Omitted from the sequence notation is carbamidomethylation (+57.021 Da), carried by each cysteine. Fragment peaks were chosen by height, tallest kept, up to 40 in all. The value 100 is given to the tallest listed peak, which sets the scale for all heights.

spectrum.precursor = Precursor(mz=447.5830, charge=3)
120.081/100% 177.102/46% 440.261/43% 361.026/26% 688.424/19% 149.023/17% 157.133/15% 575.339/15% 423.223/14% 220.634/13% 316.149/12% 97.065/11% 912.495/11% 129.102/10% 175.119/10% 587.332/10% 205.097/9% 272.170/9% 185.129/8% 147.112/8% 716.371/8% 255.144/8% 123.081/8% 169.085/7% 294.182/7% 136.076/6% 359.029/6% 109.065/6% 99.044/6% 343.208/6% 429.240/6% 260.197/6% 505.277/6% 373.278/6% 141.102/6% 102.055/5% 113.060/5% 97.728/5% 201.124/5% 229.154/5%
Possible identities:
1. ALFPPVEFPAPR - almost certain, 99%
PTMs: none | Explained intensity: 51% | Bond coverage: 9 of 11 | Source protein: Fatty acid synthase (Fasn, P19096) | Protein positions: 814-825 | Organism: Mus musculus | Precursor neutral mass: 1339.727 Da | Order not shown by the fragments: A1-L2, P5-V6
Ion assignments:
120.081/100%[immonium F] 177.102/46%[?] 440.261/43%[y(4)] 361.026/26%[?] 688.424/19%[?] 149.023/17%[?] 157.133/15%[a(2)] 575.339/15%[?] 423.223/14%[int PPVE] 220.634/13%[y(4)^2+] 316.149/12%[?] 97.065/11%[?] 912.495/11%[y(8)] 129.102/10%[?] 175.119/10%[y(1)] 587.332/10%[y(5)] 205.097/9%[?] 272.170/9%[y(2)] 185.129/8%[b(2)] 147.112/8%[?] 716.371/8%[y(6)] 255.144/8%[y(2)-17] 123.081/8%[?] 169.085/7%[?] 294.182/7%[int PPV] 136.076/6%[?] 359.029/6%[?] 109.065/6%[?] 99.044/6%[?] 343.208/6%[y(3)] 429.240/6%[?] 260.197/6%[?] 505.277/6%[y(9)^2+] 373.278/6%[?] 141.102/6%[?] 102.055/5%[immonium E] 113.060/5%[?] 97.728/5%[?] 201.124/5%[?] 229.154/5%[?]

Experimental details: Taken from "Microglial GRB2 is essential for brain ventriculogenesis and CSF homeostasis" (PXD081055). Organism of origin: Mus musculus. Recorded for this sample: material: whole brain; genotype: wild type (Grb2 fl/fl control). Peptides were generated by digestion with trypsin. Mass spectrometer: Q Exactive Plus. Fragmentation method: HCD.